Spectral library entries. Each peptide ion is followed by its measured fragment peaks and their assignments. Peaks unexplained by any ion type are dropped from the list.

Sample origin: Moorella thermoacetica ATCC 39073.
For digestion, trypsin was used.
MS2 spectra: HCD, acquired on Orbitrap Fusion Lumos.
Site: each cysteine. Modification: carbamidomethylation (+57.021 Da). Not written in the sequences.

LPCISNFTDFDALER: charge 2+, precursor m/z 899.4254
120.081(33%) imm F
133.044(17%) imm C(cam)
175.119(64%) y1
183.149(27%) a2
201.125(16%) int IS
211.145(19%) b2
230.095(22%) int PC-28
258.090(68%) int PC
371.175(88%) b3
488.284(58%) y4
603.317(15%) y5
750.378(50%) y6
842.889(14%) y14^2
843.384(26%) y14^2 13C
865.414(25%) y7
966.452(64%) y8
1113.520(43%) y9
1227.567(37%) y10
1314.597(100%) y11
1427.681(46%) y12
1587.712(31%) y13
How sure: firm